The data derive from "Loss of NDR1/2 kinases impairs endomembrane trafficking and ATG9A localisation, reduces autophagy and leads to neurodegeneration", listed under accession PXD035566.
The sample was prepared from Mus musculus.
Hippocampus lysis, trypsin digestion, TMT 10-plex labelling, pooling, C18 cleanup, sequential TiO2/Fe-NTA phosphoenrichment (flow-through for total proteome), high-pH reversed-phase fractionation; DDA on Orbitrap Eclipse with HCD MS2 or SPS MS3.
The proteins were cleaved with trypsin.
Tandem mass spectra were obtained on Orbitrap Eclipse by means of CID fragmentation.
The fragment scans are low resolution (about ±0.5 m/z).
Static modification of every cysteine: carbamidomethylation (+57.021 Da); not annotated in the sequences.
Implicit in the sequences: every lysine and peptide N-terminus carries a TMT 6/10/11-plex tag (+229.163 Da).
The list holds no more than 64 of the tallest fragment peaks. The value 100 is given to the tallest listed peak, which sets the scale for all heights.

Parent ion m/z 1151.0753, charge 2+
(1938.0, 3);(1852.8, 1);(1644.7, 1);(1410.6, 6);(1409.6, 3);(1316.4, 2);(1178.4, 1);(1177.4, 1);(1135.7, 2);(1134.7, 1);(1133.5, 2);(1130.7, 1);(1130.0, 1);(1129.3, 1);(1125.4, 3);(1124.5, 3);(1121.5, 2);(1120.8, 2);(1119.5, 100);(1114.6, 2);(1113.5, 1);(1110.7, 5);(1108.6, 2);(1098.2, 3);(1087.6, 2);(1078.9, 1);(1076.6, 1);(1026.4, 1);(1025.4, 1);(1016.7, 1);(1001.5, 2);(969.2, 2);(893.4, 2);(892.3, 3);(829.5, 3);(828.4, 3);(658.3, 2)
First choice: APMEFGYVGIDSILEQM[+15.9949]R (probable)
Modified residues: oxidation on M17; Intensity explained: 7%; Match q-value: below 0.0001; Stretches of unproven order: A1-V8, G9-D11, S12-R18
Ions assigned: 892.3 [y7+] | 1124.5 [b8+] | 1409.6 [b11+] | 893.4 [y7+ 13C]